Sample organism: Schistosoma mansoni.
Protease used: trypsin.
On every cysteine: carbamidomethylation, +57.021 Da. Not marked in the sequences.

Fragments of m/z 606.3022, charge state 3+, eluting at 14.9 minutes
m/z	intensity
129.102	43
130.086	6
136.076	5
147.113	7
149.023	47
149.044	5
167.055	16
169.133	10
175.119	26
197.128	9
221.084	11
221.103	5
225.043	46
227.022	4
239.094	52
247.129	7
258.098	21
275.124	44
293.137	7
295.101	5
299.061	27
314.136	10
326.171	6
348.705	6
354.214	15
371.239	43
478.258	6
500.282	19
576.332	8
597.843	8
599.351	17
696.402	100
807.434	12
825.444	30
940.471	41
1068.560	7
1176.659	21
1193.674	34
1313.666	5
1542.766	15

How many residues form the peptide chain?
Length: 16 residues.

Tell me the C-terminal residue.
R, arginine.

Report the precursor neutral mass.
1815.885 Da, calculated as (m/z − 1.00728) × 3.

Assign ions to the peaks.
175.12 y1 +R, 371.24 y3 +PV, 500.28 y4 +E, 599.35 y5 +V, 696.40 y6 +P, 348.71 y6(2+), 825.44 y7 +E, 940.47 y8 +D, 1068.56 y9 +K, 1313.67 y12 +SGT, 1542.77 y14 +TQ, 275.12 b2 +HH, 354.21 y3-NH3, 807.43 y7-H2O, 247.13 a2, 169.13 internal PV-CO, 197.13 internal PV, 326.17 internal EPV

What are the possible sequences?
HHTQSGTKDEPVEPVR (99%)

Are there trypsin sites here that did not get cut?
1, after K8.

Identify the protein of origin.
BRO1 domain-containing protein (G4V6A5), residues 391 to 406.

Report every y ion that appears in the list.
y1, y3, y4, y5, y6, y7, y8, y9, y12 and y14.

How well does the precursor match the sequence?
The mass error is -0.9 ppm, as the calculated m/z is 606.3027.